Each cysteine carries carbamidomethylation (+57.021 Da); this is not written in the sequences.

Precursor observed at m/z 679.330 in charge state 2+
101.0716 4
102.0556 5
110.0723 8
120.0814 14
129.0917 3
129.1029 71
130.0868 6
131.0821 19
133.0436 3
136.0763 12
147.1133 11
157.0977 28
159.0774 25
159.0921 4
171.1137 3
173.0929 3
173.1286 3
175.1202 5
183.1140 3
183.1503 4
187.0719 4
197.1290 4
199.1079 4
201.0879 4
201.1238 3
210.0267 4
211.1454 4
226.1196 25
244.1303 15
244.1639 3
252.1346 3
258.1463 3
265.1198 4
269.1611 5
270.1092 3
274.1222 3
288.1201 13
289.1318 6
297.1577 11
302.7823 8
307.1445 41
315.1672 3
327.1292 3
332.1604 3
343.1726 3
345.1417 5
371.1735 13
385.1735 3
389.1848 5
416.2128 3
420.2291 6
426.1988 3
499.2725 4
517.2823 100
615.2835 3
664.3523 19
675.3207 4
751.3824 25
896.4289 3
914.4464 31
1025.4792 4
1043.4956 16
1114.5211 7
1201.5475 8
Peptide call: GVSAEYSFPLCK (99%)
PTMs: only the fixed ones
Elemental formula: C61H92N14O19S
Calculated monoisotopic mass: 1356.6384 Da
Explained intensity: 84%
Bonds covered: 10 of 11
Neutral mass: 1356.645 Da
Residues the ladder does not order: G1-V2
Marked peaks: 147.11 -> y_1 +K | 307.14 -> y_2 +C | 420.23 -> y_3 +L | 517.28 -> y_4 +P | 664.35 -> y_5 +F | 751.38 -> y_6 +S | 914.45 -> y_7 +Y | 1043.50 -> y_8 +E | 1114.52 -> y_9 +A | 157.10 -> b_2 +GV | 244.13 -> b_3 +S | 315.17 -> b_4 +A | 130.09 -> y_1-NH3 | 289.13 -> y_2-H2O | 499.27 -> y_4-H2O | 896.43 -> y_7-H2O | 1025.48 -> y_8-H2O | 226.12 -> b_3-H2O | 297.16 -> b_4-H2O | 426.20 -> b_5-H2O | 129.10 -> a_2 | 131.08 -> internal SA-CO | 159.08 -> internal SA | 173.09 -> internal AE-CO | 183.15 -> internal PL-CO | 201.09 -> internal AE | 211.15 -> internal PL | 258.15 -> internal VSA | 270.11 -> internal SAE-H2O | 274.12 -> internal LC | 288.12 -> internal SAE | 332.16 -> internal SFP | 371.17 -> internal PLC | 102.06 -> imm. E | 120.08 -> imm. F | 133.04 -> imm. C(cam) | 136.08 -> imm. Y

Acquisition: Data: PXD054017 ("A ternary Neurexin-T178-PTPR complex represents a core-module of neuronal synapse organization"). The study covers Mus musculus and Rattus norvegicus. The proteins underwent trypsin digestion. How were the ions fragmented? By HCD.